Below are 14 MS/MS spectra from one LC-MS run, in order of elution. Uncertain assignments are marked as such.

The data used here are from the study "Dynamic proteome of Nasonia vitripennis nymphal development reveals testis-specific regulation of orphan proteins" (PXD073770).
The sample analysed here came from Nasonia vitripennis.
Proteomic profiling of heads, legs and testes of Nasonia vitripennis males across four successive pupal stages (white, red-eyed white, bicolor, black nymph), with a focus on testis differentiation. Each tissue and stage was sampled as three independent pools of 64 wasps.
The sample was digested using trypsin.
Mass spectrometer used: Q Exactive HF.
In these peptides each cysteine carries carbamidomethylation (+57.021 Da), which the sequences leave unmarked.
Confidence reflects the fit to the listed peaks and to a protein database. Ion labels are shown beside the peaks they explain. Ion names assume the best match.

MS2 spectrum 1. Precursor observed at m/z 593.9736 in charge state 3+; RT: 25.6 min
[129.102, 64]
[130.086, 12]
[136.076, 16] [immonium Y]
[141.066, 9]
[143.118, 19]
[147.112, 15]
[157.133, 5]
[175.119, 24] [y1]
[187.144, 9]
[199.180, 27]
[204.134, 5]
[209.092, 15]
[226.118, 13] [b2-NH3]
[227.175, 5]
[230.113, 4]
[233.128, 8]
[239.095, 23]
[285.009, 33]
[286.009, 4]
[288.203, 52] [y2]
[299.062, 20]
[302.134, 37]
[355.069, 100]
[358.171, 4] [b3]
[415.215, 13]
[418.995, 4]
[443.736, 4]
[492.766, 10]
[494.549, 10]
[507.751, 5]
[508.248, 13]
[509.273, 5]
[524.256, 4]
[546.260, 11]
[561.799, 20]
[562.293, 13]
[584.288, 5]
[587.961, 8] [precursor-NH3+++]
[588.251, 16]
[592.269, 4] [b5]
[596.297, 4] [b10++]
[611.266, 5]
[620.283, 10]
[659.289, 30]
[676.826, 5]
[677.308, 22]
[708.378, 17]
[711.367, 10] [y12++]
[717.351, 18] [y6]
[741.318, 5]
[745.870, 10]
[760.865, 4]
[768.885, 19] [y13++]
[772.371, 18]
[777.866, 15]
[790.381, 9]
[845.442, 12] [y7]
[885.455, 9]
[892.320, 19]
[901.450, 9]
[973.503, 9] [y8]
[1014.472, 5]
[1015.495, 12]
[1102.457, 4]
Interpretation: NKDYATLQKENADLR selected as M+1
Match probability: 99%
Chemical formula: C75H123N23O27 | Organism: Nasonia vitripennis

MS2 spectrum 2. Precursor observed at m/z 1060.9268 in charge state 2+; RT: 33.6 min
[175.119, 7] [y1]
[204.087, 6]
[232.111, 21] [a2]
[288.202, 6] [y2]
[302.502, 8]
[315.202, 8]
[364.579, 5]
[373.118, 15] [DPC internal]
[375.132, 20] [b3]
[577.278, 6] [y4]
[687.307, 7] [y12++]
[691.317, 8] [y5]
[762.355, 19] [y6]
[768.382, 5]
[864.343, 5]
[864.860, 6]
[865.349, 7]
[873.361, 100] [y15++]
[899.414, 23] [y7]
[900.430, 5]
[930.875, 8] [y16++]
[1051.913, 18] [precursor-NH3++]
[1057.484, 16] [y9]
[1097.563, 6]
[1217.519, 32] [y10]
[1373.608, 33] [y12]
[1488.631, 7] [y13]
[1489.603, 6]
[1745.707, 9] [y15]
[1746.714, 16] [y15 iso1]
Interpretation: CVDPCDGVCGTHANCELR selected as M+1
Match probability: 99%
Chemical formula: C81H130N28O31S4

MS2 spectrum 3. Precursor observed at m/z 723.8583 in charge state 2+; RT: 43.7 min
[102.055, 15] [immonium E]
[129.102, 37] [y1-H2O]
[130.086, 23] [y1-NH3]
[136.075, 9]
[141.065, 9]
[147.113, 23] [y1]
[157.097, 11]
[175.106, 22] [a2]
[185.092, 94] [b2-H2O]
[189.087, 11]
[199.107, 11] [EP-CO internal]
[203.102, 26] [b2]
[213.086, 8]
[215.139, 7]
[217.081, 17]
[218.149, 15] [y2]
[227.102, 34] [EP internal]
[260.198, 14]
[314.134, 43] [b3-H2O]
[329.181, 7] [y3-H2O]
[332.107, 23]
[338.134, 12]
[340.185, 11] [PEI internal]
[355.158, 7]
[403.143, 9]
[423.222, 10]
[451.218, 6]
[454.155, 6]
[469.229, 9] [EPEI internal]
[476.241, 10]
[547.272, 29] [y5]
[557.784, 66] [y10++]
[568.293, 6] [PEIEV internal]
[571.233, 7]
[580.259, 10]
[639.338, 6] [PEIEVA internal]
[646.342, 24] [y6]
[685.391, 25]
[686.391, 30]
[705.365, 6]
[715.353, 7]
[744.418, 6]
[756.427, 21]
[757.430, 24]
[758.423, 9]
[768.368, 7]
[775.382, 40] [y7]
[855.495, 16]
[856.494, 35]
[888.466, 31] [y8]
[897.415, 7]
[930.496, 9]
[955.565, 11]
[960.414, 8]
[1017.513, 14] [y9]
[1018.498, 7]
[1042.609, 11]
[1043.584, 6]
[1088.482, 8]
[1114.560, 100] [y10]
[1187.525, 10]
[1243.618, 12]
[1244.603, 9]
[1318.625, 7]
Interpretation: TTEPEIEVAEEAK selected as M+1
Match probability: 99%
Chemical formula: C61H100N14O26 | Organism: Nasonia vitripennis

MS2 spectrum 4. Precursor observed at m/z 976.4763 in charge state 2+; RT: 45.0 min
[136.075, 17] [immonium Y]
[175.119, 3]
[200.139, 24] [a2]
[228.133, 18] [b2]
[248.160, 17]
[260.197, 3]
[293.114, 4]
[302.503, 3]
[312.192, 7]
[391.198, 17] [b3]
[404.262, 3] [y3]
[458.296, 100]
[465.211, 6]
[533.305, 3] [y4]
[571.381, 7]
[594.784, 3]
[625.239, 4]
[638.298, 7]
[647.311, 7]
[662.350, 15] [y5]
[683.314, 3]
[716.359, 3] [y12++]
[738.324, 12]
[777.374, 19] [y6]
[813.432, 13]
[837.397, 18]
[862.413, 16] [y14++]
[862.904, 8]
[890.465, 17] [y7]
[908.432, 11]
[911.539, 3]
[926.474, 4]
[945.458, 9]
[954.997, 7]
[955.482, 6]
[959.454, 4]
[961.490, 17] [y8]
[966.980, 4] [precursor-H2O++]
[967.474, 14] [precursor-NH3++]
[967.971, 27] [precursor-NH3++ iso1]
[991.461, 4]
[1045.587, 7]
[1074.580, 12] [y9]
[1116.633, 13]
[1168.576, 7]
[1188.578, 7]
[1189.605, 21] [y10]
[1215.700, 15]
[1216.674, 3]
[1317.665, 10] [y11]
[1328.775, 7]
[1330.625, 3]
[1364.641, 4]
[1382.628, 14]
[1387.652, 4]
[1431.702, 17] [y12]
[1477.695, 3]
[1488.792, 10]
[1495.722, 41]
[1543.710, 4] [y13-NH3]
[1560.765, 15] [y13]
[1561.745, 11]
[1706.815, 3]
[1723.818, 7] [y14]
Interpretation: NLYENQDLAIDEETRK selected as M+1
Match probability: 99%
Chemical formula: C82H131N23O32

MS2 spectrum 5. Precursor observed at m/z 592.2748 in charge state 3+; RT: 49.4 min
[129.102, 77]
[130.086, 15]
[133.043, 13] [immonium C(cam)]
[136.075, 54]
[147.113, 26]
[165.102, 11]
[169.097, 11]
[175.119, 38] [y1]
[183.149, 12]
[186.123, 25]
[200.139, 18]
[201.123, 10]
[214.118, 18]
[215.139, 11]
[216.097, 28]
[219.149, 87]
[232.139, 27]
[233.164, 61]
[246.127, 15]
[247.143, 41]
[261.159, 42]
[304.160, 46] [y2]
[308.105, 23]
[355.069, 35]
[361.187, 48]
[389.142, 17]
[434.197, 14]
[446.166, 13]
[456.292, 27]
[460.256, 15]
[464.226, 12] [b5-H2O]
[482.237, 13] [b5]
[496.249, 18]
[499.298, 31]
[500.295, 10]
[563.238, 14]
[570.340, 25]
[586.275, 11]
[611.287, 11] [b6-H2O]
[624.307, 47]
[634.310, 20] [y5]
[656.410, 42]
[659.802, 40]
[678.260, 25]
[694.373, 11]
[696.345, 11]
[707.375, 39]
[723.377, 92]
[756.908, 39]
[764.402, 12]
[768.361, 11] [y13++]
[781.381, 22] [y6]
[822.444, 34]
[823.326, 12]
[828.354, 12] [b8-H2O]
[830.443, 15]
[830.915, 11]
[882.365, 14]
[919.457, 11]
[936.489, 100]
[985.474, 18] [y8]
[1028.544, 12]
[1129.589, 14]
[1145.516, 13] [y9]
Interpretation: HTGSVFCGFFSKDER selected as M+1
Match probability: 90%
Chemical formula: C78H112N22O24S | Organism: Nasonia vitripennis

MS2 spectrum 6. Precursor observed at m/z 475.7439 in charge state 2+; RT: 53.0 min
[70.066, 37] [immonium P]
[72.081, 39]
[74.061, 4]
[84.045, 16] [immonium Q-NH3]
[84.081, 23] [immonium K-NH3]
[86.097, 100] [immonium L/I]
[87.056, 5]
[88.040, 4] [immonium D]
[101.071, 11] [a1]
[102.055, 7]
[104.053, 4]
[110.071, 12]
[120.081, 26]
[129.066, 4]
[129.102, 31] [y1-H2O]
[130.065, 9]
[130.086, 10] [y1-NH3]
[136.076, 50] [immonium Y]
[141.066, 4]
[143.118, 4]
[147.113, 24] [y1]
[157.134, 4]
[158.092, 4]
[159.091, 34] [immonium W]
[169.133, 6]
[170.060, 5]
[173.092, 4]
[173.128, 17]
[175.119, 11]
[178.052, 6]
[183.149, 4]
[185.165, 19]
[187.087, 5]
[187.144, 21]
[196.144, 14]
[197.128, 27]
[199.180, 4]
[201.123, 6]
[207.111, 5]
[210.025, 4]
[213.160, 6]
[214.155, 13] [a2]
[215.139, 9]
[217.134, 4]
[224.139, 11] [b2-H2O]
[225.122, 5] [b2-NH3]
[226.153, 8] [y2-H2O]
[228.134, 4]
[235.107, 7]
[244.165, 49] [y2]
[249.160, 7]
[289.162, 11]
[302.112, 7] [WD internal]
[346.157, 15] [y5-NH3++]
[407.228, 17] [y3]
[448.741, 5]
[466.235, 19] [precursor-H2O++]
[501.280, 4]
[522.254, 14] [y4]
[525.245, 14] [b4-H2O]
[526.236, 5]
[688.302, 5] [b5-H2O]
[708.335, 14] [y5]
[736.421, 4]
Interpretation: QLWDYPK selected as M+1
Match probability: 99%
Chemical formula: C46H64N10O12 | Organism: Nasonia vitripennis

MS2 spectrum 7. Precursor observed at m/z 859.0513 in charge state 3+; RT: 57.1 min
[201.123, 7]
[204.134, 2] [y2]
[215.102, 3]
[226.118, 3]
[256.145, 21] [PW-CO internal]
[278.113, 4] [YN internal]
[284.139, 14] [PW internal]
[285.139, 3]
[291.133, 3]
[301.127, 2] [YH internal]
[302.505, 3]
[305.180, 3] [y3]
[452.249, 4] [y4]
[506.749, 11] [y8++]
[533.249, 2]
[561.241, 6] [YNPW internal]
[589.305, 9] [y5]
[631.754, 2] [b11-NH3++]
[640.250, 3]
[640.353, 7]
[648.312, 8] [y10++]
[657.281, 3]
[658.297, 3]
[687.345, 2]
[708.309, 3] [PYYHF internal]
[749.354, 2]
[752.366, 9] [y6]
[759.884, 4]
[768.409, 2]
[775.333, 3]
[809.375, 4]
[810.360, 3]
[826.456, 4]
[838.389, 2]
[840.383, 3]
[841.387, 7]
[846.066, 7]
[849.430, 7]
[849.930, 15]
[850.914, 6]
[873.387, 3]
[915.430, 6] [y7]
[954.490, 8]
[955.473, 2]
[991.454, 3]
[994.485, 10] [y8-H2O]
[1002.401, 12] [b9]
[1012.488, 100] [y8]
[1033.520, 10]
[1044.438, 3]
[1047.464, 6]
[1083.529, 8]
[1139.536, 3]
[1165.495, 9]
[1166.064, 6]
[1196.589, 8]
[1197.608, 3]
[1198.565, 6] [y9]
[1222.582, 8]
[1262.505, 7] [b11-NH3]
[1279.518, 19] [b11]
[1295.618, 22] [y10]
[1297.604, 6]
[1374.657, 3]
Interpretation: GDNKNQSEEYNPWPYYHFTGK selected as M+1
Match probability: 99%
Chemical formula: C117H156N30O37 | Organism: Nasonia vitripennis

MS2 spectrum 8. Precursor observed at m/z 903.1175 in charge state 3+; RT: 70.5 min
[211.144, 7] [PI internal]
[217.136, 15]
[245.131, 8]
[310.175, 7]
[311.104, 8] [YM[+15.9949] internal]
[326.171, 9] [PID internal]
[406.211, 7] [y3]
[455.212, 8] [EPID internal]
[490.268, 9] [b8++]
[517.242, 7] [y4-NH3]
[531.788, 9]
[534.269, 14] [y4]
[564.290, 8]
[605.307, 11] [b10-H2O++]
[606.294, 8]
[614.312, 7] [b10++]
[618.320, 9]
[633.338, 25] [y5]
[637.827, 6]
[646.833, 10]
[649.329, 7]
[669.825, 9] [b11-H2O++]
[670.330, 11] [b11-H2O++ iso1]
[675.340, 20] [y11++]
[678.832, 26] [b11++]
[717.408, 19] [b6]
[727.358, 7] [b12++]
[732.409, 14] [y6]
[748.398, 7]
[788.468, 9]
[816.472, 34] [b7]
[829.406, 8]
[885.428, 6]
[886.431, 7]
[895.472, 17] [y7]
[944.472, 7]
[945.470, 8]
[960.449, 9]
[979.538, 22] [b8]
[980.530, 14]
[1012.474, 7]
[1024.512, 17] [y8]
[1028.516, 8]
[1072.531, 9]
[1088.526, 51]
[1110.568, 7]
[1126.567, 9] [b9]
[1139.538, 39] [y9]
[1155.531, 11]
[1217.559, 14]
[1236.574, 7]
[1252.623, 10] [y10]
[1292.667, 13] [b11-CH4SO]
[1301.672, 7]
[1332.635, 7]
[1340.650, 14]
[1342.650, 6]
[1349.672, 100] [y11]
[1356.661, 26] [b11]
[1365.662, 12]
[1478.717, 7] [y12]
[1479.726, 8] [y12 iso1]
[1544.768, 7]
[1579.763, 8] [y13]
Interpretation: KRGFEVVYM[+15.9949]TEPIDEYVVQQMK selected as M+2
Match probability: 99%
Chemical formula: C121H189N29O37S2 | Organism: Nasonia vitripennis

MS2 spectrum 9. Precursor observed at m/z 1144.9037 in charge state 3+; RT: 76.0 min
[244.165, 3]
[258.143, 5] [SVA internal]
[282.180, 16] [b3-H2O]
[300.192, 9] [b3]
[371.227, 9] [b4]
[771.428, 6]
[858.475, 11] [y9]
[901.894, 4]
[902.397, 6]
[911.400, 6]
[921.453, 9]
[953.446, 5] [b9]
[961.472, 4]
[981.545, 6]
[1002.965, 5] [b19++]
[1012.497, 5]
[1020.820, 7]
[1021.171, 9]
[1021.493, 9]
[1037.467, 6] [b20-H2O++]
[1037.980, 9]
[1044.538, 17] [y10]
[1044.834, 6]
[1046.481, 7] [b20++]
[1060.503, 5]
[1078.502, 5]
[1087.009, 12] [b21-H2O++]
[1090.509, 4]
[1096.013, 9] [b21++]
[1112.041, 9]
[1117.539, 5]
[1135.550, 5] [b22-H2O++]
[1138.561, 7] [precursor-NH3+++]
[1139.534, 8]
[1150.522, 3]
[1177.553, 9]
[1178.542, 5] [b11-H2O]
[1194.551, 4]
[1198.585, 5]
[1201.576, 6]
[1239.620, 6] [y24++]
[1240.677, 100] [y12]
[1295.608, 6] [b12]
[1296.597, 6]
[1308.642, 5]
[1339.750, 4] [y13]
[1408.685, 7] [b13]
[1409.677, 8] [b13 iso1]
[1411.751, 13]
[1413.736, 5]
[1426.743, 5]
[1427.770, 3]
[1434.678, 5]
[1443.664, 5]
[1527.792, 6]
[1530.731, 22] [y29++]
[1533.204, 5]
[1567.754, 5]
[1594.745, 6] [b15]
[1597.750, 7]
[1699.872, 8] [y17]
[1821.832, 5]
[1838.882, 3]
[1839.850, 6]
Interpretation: LSVAPTSCHGWVIGEHGDTSVPVWSGVNVAGVR selected as M+2
Match probability: 90%
Chemical formula: C151H232N44O46S | Organism: Nasonia vitripennis

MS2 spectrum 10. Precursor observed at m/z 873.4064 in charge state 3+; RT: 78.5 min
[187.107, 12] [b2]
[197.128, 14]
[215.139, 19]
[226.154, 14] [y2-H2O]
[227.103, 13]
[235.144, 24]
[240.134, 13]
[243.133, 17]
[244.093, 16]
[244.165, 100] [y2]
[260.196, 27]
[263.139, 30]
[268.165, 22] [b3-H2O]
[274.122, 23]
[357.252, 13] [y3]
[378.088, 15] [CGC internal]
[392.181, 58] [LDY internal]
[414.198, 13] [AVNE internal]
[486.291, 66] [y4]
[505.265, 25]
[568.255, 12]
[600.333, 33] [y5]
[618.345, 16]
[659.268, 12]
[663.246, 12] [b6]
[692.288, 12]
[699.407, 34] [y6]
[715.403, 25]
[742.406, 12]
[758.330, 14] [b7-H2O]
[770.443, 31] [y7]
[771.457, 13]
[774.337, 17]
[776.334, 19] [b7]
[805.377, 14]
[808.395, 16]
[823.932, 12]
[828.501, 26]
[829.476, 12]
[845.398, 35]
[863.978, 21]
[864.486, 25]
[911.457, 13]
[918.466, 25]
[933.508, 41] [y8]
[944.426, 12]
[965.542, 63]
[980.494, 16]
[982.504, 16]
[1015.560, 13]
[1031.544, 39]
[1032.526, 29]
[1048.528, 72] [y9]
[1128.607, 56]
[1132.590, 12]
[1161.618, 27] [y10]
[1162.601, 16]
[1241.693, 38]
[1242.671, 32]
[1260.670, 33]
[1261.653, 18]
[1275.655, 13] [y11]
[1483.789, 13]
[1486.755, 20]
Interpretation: VSVCGCISSYNNNLDYAVNEIPK selected as M+2
Match probability: 55%
Close rivals: VSVCGCISSYNN[+0.9840]NLDYAVNEIPK selected as M+1 (confidence 20%); VSVCGCISSYN[+0.9840]NNLDYAVNEIPK selected as M+1 (confidence 20%)
Deamidation and a 13C precursor both add about 1 Da.
Organism: Nasonia vitripennis

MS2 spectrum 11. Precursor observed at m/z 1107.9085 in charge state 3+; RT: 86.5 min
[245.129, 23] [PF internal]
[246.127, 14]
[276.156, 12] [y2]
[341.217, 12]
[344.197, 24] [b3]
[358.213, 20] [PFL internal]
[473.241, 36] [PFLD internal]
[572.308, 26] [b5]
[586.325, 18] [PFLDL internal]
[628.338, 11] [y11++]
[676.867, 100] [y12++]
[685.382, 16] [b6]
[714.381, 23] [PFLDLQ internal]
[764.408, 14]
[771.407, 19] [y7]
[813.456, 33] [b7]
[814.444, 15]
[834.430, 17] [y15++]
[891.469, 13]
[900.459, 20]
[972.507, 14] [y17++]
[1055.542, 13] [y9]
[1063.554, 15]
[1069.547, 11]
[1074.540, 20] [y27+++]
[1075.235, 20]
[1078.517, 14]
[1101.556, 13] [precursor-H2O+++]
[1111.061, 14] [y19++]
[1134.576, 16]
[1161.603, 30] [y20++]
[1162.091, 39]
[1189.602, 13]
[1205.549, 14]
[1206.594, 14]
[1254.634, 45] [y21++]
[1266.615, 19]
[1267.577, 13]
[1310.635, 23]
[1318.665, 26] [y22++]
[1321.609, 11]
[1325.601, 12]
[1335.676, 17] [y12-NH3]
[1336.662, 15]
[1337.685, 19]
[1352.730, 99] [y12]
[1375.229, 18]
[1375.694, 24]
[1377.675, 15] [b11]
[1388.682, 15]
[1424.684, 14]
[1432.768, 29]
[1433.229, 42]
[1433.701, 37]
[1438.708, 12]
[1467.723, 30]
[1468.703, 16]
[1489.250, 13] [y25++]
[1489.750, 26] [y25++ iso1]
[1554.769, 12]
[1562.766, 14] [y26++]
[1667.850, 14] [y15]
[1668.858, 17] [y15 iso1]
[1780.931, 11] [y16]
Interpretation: VPFLDLQWTNYYLSLDPSLRQPQNGVEK selected as M+1
Match probability: 99%
Chemical formula: C153H230N38O45 | Organism: Nasonia vitripennis

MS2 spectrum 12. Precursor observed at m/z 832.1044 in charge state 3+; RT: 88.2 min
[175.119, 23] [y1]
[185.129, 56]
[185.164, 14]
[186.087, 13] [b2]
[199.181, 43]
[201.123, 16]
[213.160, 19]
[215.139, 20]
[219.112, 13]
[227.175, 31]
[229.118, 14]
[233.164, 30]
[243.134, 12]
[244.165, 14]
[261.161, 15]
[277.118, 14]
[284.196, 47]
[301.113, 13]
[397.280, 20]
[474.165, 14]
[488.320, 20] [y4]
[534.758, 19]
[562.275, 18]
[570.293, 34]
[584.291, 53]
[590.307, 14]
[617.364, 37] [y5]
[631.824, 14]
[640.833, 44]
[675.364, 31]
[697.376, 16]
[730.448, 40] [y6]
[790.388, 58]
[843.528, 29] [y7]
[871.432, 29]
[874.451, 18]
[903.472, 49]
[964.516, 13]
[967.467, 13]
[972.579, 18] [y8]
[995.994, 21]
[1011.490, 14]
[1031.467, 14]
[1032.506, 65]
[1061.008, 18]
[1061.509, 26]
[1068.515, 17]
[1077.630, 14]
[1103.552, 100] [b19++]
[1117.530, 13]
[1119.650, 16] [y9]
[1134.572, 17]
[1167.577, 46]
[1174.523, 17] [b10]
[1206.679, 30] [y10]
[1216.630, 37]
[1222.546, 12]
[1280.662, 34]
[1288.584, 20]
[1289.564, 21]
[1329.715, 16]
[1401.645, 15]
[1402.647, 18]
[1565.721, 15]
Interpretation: NAMEQLTEKEISFELIESLLR selected as M+1
Match probability: 99%
Chemical formula: C109H181N27O37S

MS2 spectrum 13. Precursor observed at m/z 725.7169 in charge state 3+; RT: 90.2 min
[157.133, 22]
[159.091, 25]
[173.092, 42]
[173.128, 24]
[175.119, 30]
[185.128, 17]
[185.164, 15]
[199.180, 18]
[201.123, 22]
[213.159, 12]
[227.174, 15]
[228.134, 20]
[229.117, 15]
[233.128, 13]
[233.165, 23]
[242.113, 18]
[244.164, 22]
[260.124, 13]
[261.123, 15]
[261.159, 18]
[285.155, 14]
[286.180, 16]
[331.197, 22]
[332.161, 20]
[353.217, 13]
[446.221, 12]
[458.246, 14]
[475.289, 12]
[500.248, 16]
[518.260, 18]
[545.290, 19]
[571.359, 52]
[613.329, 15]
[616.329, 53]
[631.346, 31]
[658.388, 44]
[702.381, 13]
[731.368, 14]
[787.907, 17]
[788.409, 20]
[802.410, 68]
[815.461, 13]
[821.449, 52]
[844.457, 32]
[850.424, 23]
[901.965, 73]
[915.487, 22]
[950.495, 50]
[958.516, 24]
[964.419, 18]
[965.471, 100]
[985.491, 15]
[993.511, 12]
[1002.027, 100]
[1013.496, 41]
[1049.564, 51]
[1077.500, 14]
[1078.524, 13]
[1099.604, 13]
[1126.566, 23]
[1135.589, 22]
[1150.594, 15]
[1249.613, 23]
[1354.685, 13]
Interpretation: no reliable match

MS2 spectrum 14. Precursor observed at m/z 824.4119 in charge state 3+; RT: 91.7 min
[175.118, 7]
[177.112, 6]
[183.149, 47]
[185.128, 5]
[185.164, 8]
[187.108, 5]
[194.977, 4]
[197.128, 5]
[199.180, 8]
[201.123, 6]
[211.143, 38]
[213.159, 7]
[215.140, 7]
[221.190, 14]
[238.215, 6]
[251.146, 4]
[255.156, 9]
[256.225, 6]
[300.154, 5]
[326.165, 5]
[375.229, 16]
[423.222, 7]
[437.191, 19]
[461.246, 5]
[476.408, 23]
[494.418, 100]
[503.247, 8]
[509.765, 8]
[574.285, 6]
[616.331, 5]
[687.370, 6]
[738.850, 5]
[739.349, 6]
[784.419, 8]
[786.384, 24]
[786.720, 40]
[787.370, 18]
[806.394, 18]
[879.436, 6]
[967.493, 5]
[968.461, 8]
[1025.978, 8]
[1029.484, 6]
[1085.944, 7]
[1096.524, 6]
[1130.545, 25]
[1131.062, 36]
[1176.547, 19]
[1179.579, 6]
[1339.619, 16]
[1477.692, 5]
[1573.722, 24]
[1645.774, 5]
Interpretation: no confident match